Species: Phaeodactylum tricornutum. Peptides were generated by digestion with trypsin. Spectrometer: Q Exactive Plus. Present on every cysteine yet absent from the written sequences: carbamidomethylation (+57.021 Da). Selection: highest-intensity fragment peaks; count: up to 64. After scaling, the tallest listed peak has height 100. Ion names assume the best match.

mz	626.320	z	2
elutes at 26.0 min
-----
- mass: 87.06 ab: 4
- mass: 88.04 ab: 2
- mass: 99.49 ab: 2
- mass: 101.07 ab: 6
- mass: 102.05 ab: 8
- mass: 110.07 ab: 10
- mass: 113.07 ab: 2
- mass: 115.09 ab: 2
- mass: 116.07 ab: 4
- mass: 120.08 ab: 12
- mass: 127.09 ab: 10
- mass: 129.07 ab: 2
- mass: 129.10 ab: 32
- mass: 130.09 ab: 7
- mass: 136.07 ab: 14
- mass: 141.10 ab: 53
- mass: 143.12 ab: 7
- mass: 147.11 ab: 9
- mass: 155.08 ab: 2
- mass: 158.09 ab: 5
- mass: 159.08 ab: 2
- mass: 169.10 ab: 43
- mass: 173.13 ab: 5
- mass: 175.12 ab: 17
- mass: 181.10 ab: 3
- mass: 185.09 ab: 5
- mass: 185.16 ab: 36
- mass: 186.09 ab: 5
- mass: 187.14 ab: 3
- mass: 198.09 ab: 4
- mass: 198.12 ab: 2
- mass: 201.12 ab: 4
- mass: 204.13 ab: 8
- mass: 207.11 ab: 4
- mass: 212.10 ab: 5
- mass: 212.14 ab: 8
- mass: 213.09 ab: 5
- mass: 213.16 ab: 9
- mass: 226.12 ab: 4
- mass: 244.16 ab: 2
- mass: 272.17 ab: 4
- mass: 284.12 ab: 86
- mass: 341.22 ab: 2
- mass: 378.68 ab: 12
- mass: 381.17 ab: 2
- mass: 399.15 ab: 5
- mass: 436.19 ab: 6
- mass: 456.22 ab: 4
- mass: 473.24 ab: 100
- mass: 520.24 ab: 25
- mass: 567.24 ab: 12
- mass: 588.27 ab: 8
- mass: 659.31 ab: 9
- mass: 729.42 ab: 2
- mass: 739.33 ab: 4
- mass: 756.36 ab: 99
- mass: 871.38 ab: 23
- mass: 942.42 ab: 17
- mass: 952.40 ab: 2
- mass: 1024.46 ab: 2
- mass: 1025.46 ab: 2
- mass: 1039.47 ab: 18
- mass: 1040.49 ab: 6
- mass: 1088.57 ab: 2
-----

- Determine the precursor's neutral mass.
  Multiplying (m/z − 1.00728) by 2 gives a neutral mass of 1250.625 Da.

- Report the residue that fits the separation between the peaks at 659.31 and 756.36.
  The spacing comes out at 97.05. That corresponds to proline (P), residue mass 97.05.

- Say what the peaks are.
  175.12 y1 +R; 473.24 y4 +PNS; 588.27 y5 +D; 659.31 y6 +A; 756.36 y7 +P; 378.68 y7(2+); 871.38 y8 +D; 436.19 y8(2+); 942.42 y9 +A; 1039.47 y10 +P; 520.24 y10(2+); 213.16 b2 +VI; 158.09 y1-17; 456.22 y4-17; 739.33 y7-17; 185.16 a2; 141.10 PA-28 internal; 169.10 PA internal; 185.09 DP-28 internal; 212.10 PN internal; 213.09 DP internal; 284.12 PAD internal; 381.17 PADP internal; 399.15 DPAD internal; 567.24 PADPAD internal; 87.06 immonium N; 88.04 immonium D

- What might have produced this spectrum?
  VIPADPADPNSR (0.99)

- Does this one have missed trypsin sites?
  No missed sites.

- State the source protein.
  Acetyl-coa carboxylase (ACC1, B7G7S4), residues 1787 to 1798.

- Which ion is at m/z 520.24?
  mz=520.24; ion=y10(2+); description=the last 10 residues (PADPADPNSR), charge 2+

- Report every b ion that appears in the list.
  b2.